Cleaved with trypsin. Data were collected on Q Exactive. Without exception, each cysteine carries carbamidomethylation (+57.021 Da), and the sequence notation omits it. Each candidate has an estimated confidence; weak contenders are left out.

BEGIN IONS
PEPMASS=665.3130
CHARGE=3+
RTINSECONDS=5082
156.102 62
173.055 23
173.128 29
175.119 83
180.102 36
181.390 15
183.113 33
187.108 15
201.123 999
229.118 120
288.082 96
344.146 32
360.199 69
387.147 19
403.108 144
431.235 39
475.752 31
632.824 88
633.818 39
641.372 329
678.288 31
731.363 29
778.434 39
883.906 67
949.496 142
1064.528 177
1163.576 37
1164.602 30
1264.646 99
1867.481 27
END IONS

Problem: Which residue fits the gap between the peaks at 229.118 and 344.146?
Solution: Observed difference: 115.028. Matching residue: aspartate (D). Residue mass: 115.027.

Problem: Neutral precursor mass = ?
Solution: The value is 1992.917 Da, the product of (m/z − 1.00728) and 3.

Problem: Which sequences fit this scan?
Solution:
* DIDGDDVTVDGNHPLAGQR: near certain, 99%

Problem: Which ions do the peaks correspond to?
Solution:
  201.123 a2
  641.372 y6
  1064.528 y10
  403.108 int DGDD
  949.496 y9
  229.118 b2
  1264.646 y12
  288.082 int DGD
  632.824 y12++
  175.119 y1
  360.199 y3
  431.235 y4
  778.434 y7
  344.146 b3
  731.363 y14-NH3++
  173.055 int DG